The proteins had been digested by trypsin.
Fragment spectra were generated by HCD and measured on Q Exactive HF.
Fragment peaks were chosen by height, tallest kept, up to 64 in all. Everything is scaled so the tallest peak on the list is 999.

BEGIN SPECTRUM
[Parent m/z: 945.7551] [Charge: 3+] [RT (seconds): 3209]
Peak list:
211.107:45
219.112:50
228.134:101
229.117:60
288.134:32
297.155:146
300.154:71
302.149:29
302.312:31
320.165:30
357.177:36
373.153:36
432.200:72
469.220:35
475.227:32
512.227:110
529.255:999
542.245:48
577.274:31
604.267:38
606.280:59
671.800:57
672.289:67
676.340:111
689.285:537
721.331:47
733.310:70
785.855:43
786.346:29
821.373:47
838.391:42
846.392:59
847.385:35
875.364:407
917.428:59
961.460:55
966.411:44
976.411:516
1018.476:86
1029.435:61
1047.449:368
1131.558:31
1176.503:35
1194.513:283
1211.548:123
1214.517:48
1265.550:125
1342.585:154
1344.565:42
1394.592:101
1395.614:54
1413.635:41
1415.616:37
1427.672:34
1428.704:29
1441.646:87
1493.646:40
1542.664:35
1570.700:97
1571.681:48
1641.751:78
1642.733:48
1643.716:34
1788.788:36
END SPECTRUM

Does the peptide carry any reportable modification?
Reportable modification: yes; carbamidomethylation on C19 and carbamidomethylation on C22.

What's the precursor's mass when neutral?
Take the m/z, subtract 1.00728, multiply what remains by 3, and you get 2834.243 Da.

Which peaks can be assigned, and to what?
y(3) 432.200, y(4) 529.255, y(5) 689.285, y(6) 875.364, y(7) 976.411, y(8) 1047.449, y(9) 1194.513, y(10) 1265.550, y(11) 1394.592, y(12) 1493.646, b(2) 228.134, b(3) 357.177, b(5) 676.340, b(8) 961.460, b(10) 1211.548, b(10)^2 606.280, b(11) 1342.585, b(11)^2 671.800, b(12) 1441.646, b(12)^2 721.331, b(13) 1570.700, b(13)^2 785.855, b(14) 1641.751, b(14)^2 821.373, b(15) 1788.788, y(4)-17 512.227, y(8)-18 1029.435, y(9)-18 1176.503, b(2)-17 211.107, int AF 219.112, int VE 229.117, int TW 288.134, int VEA 300.154, int PGMS 373.153, int QEYR 577.274

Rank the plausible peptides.
1. VQEYRPGMSYMVEAFATWC[+57.0215]PPC[+57.0215]R [0.99]

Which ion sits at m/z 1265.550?
The ion y(10) accounts for m/z 1265.550: the last 10 residues (AFATWCPPCR), charge 1+.

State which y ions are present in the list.
y3, y4, y5, y6, y7, y8, y9, y10, y11 and y12.